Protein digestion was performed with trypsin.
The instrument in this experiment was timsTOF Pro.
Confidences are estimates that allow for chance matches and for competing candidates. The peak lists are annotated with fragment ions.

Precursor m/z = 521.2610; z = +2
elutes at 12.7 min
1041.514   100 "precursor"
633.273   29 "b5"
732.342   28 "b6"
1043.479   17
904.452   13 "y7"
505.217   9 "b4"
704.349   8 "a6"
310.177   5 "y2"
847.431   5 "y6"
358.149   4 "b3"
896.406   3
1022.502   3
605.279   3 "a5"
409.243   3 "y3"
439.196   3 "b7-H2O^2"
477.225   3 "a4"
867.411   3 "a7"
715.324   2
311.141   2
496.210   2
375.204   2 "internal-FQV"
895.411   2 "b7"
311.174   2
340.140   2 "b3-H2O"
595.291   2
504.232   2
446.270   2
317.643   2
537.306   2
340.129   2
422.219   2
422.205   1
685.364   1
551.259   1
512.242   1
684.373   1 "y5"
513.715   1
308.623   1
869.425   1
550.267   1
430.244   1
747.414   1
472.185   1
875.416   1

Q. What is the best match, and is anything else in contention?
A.
1. HGYFQVYK	99%

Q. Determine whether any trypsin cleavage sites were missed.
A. No missed cleavages.

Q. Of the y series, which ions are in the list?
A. y2, y3, y5, y6 and y7.

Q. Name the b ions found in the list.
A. b3, b4, b5, b6 and b7.

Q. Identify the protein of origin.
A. Catalase (Amuc_2070, B2UPA8), residues 133 to 140.